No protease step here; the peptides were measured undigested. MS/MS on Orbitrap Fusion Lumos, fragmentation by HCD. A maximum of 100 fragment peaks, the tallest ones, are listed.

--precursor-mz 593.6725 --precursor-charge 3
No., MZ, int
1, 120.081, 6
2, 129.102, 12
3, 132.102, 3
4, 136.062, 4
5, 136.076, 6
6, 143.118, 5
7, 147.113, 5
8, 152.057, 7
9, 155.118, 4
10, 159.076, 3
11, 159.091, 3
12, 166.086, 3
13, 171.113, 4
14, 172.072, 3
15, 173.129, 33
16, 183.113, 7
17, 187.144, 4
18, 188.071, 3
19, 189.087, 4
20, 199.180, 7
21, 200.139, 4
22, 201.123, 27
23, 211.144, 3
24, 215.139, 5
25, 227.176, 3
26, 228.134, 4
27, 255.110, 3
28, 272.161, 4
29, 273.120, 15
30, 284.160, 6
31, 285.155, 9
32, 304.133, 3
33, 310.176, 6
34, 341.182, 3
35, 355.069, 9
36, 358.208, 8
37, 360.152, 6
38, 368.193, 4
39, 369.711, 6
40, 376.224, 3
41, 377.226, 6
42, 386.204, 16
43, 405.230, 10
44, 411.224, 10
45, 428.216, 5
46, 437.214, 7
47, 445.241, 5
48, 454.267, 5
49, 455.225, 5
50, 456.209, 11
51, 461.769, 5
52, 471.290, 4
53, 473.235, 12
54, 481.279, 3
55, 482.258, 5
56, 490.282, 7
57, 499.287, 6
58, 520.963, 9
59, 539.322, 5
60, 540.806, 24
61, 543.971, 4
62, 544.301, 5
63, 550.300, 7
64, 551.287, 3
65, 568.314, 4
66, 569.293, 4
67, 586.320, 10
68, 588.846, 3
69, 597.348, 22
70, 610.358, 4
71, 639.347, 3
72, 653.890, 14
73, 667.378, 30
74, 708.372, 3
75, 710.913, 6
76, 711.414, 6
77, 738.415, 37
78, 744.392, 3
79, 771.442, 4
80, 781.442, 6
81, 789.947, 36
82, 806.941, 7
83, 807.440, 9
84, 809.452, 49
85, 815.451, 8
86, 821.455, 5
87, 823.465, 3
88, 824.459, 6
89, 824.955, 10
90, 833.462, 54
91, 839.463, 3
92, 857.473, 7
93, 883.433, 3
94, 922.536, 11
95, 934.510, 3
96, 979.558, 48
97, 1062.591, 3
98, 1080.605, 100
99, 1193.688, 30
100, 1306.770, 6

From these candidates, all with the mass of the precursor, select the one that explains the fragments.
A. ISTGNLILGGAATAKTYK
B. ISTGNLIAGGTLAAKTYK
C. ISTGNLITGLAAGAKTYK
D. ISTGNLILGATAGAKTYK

ISTGNLITGLAAGAKTYK, labeled C. Ion types: b and y; matched: 18 for A, 17 for B, 27 for C and 21 for D.

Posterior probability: 99%
Fragment assignments:
147.11  y1 +K
310.18  y2 +Y
411.22  y3 +T
539.32  y4 +K
610.36  y5 +A
667.38  y6 +G
738.42  y7 +A
369.71  y7++
809.45  y8 +A
405.23  y8++
922.54  y9 +L
461.77  y9++
979.56  y10 +G
490.28  y10++
1080.61  y11 +T
540.81  y11++
1193.69  y12 +I
597.35  y12++
1306.77  y13 +L
653.89  y13++
710.91  y14++ +N
789.95  y16++ +TG
833.46  y17++ +S
201.12  b2 +IS
473.24  b5 +TGN
586.32  b6 +L
857.47  b9 +ITG
129.10  y1-H2O
481.28  y10-H2O++
1062.59  y11-H2O
824.46  y17-H2O++
824.96  y17-NH3++
183.11  b2-H2O
284.16  b3-H2O
341.18  b4-H2O
455.23  b5-H2O
456.21  b5-NH3
568.31  b6-H2O
569.29  b6-NH3
839.46  b9-H2O
173.13  a2
445.24  a5
143.12  internal-GL-CO
159.08  internal-TG
171.11  internal-GL
172.07  internal-GN
187.14  internal-IT-CO
189.09  internal-ST
199.18  internal-LI-CO
200.14  internal-AK
215.14  internal-IT
227.18  internal-LI
228.13  internal-NL
255.11  internal-TGN-H2O
272.16  internal-ITG
273.12  internal-TGN
285.16  internal-GNL
358.21  internal-GAKT
360.15  internal-STGN
386.20  internal-TGNL
136.08  imm Y
711.41  y14++ isotope